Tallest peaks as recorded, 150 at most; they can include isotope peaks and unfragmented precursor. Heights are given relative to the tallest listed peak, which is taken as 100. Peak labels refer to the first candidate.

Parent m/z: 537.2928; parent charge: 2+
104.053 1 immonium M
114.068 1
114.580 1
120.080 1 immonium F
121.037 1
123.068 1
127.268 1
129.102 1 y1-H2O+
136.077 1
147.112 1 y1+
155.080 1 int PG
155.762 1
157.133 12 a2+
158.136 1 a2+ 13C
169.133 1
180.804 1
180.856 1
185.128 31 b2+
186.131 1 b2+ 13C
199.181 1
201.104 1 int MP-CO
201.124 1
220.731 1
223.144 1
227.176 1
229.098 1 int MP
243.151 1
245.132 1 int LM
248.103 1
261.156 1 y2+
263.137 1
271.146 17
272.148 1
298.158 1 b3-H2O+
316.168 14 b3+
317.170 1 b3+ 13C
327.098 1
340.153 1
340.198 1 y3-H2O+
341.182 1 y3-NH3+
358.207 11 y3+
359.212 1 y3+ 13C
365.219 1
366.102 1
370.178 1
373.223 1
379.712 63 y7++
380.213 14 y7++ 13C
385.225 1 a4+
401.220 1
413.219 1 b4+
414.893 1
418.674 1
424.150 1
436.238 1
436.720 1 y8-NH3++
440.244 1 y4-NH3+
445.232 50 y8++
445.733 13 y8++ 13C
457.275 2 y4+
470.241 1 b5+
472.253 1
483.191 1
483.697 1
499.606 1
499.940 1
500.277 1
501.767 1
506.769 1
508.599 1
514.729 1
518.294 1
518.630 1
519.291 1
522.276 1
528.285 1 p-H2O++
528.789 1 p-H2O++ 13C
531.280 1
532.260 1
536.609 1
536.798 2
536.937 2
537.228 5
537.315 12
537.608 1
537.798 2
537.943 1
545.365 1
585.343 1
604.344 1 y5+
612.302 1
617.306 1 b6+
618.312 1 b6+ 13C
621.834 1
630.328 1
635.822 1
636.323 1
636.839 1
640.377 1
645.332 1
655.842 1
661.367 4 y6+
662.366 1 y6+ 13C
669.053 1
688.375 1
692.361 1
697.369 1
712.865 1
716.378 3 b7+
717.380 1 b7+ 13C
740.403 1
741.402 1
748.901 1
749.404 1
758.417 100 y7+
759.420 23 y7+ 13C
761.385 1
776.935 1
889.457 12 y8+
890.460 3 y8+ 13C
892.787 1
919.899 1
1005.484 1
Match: ALMPGFVPNK (99%)
Calculated mass: 1072.5739 Da | Matched intensity: 85% | Bond coverage: 8 of 9 | Observed mass: 1072.571 Da | Order not fixed by the main ion series: A1-L2

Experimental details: Experimental condition: run type: standard. Fragmentation mode: HCD. The sample consists of synthetic peptides.